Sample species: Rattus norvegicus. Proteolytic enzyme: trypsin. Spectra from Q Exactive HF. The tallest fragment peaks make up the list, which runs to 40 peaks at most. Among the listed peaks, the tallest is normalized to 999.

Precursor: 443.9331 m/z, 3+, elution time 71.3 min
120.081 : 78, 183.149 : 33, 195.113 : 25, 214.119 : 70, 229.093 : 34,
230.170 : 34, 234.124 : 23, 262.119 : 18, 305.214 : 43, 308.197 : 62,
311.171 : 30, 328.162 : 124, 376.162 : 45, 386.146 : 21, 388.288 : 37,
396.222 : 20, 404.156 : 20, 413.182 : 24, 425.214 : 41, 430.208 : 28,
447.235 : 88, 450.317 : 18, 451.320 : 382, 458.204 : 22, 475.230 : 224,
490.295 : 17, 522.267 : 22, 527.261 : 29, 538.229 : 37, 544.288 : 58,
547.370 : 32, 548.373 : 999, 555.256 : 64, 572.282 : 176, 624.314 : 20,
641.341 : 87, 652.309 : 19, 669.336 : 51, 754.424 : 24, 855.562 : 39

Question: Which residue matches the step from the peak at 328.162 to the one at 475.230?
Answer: The step is 147.068; phenylalanine (F) has residue mass 147.068 and matches it.

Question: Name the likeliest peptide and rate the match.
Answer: VNNFPPLPK(tmtpro) [near certain]

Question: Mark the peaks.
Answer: 120.081 imm(F), 195.113 int PP, 214.119 b2, 229.093 int NN, 234.124 int NF-CO, 262.119 int NF, 305.214 intact tag, 308.197 int PPL, 328.162 b3, 376.162 int NNF, 447.235 a4, 451.320 y1, 458.204 b4-NH3, 475.230 b4, 544.288 a5, 548.373 y2, 555.256 b5-NH3, 572.282 b5, 641.341 a6, 652.309 b6-NH3, 669.336 b6, 855.562 y5

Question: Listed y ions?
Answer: y1, y2 and y5.

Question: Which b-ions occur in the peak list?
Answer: b2, b3, b4, b5 and b6.

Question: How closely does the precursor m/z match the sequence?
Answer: Theory gives m/z 443.9332; the error is then -0.2 ppm.